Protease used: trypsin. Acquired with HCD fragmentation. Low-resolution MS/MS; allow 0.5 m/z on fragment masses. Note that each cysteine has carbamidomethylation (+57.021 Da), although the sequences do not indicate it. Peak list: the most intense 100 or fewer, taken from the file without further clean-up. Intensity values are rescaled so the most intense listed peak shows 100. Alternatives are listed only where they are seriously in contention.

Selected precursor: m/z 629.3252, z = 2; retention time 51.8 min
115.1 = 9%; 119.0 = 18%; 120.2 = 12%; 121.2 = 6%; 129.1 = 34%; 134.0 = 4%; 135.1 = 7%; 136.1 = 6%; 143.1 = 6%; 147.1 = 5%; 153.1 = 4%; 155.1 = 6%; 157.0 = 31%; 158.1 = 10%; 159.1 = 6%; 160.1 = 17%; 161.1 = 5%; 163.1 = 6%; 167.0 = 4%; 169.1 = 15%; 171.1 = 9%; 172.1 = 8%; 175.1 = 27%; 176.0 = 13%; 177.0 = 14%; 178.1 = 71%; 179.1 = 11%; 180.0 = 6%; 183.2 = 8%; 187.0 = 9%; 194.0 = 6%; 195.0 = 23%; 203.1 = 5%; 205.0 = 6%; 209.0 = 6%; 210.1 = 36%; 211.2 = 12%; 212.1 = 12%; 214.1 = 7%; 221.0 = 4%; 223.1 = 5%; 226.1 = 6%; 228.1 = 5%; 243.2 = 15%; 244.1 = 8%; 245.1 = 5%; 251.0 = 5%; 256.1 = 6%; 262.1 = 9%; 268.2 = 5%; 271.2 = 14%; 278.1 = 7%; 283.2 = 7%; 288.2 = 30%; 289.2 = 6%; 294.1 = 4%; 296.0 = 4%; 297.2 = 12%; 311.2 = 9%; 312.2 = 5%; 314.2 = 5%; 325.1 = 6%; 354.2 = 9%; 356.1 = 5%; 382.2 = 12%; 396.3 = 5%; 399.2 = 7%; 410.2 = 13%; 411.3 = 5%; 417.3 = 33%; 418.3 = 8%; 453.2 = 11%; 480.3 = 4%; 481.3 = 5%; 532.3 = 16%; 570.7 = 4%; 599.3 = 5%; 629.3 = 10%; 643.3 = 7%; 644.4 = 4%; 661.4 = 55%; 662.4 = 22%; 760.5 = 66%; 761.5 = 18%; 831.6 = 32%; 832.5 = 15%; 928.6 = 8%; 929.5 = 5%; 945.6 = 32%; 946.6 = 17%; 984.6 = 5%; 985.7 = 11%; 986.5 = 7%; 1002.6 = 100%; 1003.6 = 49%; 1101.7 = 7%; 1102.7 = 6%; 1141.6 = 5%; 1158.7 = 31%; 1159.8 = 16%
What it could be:
#1 VGVGNAVEDELR (almost certain, 99%)
Mods: none
Chemical formula: C52H88N16O20
Precursor error: -0.2 ppm
Share of listed intensity explained: 53%
Cleavages seen: 11 of 11
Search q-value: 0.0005
Neutral mass: 1256.636 Da
Assignments: y9 1002.6; y6 760.5; y5 661.4; y9+i 1003.6; a2 129.1; y3 417.3; y8 945.6; y7 831.6; b2 157.0; y11 1158.7; y2 288.2; y1 175.1; y5+i 662.4; y6+i 761.5; y8+i 946.6; y4 532.3; y11+i 1159.8; y7+i 832.5; y2-NH3 271.2; b5-NH3 410.2; y3+i 418.3; y8-NH3 928.6; y10 1101.7; b3 256.1; y10+i 1102.7; a3 228.1; b6-NH3 481.3; y8-NH3+i 929.5; y11-NH3 1141.6; y9-H2O 984.6; b5-NH3+i 411.3; b6-H2O 480.3